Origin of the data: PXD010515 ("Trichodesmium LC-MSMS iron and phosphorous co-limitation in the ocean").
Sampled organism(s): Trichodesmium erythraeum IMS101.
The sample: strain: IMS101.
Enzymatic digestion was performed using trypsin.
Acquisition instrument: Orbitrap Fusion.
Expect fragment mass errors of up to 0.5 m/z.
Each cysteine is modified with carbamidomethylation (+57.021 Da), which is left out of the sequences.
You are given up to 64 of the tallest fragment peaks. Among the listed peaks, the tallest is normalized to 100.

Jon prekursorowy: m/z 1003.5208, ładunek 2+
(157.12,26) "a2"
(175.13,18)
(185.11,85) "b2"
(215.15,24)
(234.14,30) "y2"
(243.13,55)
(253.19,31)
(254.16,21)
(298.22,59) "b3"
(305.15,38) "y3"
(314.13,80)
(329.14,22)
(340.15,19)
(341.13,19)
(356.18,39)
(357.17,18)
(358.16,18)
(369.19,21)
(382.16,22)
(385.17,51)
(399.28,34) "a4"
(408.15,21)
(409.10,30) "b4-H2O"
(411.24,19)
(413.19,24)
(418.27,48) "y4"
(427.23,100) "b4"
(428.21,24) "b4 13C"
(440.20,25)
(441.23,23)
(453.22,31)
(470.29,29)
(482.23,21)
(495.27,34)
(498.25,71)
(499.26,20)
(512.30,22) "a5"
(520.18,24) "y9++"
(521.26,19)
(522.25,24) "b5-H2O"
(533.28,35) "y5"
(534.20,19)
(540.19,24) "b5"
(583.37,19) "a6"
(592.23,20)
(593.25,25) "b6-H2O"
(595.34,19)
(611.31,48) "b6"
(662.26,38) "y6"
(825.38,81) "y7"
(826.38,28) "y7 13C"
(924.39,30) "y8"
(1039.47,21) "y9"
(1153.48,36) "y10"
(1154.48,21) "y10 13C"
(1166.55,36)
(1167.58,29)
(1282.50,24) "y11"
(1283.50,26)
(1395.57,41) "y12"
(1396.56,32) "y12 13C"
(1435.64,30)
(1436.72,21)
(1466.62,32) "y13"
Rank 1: IALELALENDVYEDIASK (prob. 99%)
Modified residues: none; Formula: C89H144N20O32; Calculated monoisotopic mass: 2005.0256 Da; Mass error: +0.7 ppm; Bonds covered: 15 of 17; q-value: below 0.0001; Protein match: Uncharacterized protein (Tery_1943, Q113X7); Order taken from the database: I1-A2, S17-K18